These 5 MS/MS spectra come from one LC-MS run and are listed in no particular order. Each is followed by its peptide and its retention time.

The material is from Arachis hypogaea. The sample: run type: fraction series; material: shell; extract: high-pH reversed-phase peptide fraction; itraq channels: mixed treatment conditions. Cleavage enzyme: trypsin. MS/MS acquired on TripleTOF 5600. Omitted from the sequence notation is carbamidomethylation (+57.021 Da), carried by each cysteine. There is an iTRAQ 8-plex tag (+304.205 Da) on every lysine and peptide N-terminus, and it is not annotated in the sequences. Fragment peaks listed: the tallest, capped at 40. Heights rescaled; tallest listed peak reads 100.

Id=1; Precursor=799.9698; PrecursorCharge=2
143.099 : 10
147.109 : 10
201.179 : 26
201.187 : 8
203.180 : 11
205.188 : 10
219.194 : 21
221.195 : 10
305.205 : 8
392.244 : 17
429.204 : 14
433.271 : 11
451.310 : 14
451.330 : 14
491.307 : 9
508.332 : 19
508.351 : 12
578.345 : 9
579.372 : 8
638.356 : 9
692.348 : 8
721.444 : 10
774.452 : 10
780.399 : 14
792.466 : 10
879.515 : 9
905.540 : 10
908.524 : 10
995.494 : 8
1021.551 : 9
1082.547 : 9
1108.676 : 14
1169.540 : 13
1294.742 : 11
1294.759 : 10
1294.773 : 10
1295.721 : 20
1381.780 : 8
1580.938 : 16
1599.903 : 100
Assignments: 451.310: y1 +K, 508.332: y2 +G, 908.524: y6, 392.244: b1 +S, 491.307: b2 +V, 578.345: b3 +S, 792.466: b5 +IT, 905.540: b6 +L, 774.452: b5-H2O
Candidate: SVSITLADGK [very likely, 90%]
tR = 17.4 min

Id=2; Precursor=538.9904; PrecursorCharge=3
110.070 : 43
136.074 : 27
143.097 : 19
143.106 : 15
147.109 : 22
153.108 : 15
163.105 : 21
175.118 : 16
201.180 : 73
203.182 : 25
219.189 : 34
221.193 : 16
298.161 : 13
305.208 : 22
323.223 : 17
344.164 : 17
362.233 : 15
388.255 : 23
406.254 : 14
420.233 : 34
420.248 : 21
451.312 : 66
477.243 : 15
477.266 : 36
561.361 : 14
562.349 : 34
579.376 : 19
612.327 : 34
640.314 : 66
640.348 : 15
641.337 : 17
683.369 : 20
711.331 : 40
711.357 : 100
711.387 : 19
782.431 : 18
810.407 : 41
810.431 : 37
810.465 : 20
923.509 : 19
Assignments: 451.312: y1 +K, 579.376: y2 +Q, 420.233: b1 +D, 477.266: b2 +G, 640.314: b3 +Y, 711.357: b4 +A, 810.431: b5 +V, 923.509: b6 +I, 561.361: y2-H2O, 562.349: y2-NH3, 612.327: a3, 782.431: a5, 136.074: immonium Y, 305.208: intact tag
Candidate: DGYAVIIQK [near certain, 99%]
tR = 19.5 min

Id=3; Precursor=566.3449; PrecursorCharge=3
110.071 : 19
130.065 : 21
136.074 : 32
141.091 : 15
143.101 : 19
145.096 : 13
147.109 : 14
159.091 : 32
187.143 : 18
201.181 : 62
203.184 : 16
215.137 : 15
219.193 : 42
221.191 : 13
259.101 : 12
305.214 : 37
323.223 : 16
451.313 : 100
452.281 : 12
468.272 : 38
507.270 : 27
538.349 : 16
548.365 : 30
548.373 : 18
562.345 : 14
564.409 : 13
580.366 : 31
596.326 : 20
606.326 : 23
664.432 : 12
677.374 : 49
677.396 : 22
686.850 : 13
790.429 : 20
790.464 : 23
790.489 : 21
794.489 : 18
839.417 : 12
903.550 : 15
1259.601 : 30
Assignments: 451.313: y1 +K, 580.366: y2 +E, 794.489: y4 +TL, 507.270: b2 +SD, 677.374: b4 +VA, 790.464: b5 +L, 903.550: b6 +L, 562.345: y2-H2O, 305.214: intact tag
Candidate: SDVALLTLEK [near certain, 99%]
tR = 28.3 min

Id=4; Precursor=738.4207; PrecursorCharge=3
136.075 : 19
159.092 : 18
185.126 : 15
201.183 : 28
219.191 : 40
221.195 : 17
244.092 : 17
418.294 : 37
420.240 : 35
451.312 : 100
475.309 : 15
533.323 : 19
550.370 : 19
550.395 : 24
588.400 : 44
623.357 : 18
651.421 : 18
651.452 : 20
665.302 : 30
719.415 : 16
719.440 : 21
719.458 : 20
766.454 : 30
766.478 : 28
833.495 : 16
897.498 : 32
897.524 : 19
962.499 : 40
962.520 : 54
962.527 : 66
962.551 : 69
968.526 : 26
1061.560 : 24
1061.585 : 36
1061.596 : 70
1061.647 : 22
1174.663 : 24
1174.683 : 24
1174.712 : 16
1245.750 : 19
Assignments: 451.312: y1 +K, 550.395: y2 +V, 766.454: y4 +DT, 897.498: y5 +M, 968.526: y6 +A, 418.294: b1 +I, 475.309: b2 +G, 588.400: b3 +L, 719.440: b4 +M, 833.495: b5 +N, 962.527: b6 +E, 1061.596: b7 +V, 1174.683: b8 +L, 185.126: internal LA, 244.092: internal NE
Candidate: IGLMNEVLAAMDTVK [near certain, 99%]
tR = 60.0 min

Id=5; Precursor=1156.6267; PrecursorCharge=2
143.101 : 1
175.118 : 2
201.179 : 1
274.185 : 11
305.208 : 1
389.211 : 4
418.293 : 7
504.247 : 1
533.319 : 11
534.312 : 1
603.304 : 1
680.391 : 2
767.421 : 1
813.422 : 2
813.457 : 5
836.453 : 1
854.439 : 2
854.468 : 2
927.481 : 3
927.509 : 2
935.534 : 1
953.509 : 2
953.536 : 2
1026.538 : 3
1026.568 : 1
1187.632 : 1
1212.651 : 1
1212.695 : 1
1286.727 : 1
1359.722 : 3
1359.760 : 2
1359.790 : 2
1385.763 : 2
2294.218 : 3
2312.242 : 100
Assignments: 175.118: y1 +R, 274.185: y2 +V, 389.211: y3 +D, 504.247: y4 +D, 603.304: y5 +V, 813.457: y7 +PI, 927.481: y8 +N, 1026.568: y9 +V, 1212.651: y11 +SV, 1359.722: y12 +F, 418.293: b1 +I, 533.319: b2 +D, 680.391: b3 +F, 767.421: b4 +S, 854.468: b5 +S, 953.536: b6 +V, 1187.632: b8 +FS, 1385.763: b10 +VV, 836.453: b5-H2O, 2312.242: prec
Candidate: IDFSSVFSVVNPIVDDVR [near certain, 99%]
tR = 57.9 min